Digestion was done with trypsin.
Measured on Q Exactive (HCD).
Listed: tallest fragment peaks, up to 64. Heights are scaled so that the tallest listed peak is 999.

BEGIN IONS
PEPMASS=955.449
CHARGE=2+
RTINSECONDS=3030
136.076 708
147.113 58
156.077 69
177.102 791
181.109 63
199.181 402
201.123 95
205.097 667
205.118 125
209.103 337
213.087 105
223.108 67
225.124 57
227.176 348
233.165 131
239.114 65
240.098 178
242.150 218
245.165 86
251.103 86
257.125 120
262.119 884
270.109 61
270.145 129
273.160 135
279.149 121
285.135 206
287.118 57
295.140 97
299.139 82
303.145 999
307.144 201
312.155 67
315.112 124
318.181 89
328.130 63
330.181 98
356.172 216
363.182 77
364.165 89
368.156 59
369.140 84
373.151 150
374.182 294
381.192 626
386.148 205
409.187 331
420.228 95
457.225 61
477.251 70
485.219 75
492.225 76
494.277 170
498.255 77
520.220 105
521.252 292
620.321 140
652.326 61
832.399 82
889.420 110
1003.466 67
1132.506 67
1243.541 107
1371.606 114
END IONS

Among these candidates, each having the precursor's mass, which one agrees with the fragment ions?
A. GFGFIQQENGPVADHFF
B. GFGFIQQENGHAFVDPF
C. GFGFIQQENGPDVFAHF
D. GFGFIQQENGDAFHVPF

Result: C, GFGFIQQENGPDVFAHF.

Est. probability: 0.99
Fragment ions: 177.102 = a2; 181.109 = int(AH-CO); 205.097 = b2; 209.103 = int(AH); 213.087 = int(PD); 242.150 = int(IQ); 257.125 = int(QQ); 262.119 = b3; 270.109 = int(GPD); 285.135 = y2-H2O; 303.145 = y2; 312.155 = int(PDV); 318.181 = int(GFI); 356.172 = y3-H2O; 374.182 = y3; 381.192 = a4; 409.187 = b4; 521.252 = y4; 620.321 = y5; 832.399 = y7; 889.420 = y8; 1003.466 = y9; 1132.506 = y10; 1243.541 = y11-NH3